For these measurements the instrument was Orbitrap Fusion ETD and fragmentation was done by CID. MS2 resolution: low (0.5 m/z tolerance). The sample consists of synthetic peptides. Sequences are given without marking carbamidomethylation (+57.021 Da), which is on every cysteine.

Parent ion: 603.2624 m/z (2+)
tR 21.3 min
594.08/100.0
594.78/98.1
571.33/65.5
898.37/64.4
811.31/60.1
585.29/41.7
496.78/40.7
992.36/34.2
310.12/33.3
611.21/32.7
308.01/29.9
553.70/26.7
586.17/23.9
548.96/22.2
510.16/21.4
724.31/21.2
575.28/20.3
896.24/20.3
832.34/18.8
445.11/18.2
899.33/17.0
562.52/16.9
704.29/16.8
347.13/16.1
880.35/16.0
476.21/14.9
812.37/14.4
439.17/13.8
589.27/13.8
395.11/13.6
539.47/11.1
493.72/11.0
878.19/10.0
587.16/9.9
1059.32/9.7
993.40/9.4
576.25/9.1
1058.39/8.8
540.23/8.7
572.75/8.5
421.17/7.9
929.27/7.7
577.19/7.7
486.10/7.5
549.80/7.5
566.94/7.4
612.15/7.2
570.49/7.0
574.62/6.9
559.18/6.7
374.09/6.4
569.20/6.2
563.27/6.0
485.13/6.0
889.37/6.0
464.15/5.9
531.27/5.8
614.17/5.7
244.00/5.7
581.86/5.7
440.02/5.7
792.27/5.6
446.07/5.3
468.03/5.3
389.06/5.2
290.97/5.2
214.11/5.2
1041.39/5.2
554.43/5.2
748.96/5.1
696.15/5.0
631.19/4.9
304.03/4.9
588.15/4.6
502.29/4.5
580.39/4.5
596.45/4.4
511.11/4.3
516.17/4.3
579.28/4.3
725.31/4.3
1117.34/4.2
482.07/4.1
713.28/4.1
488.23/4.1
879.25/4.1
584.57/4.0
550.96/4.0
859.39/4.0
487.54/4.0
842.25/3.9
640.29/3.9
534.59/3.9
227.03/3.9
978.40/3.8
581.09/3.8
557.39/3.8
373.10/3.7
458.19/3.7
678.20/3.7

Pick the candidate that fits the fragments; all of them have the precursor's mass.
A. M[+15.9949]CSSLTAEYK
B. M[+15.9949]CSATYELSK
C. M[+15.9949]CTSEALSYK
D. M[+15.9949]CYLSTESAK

It is A, M[+15.9949]CSSLTAEYK.

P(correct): 99%
Assignments: [(310.12, "y2"), (439.17, "y3"), (510.16, "y4"), (611.21, "y5"), (724.31, "y6"), (811.31, "y7"), (898.37, "y8"), (1058.39, "y9"), (308.01, "b2"), (395.11, "b3"), (482.07, "b4"), (696.15, "b6"), (896.24, "b8"), (1059.32, "b9"), (421.17, "y3-H2O"), (880.35, "y8-H2O"), (678.20, "b6-H2O"), (878.19, "b8-H2O"), (594.08, "precursor-H2O++"), (440.02, "y3 13C"), (511.11, "y4 13C"), (612.15, "y5 13C"), (725.31, "y6 13C"), (812.37, "y7 13C"), (879.25, "b8-H2O 13C"), (899.33, "y8 13C")]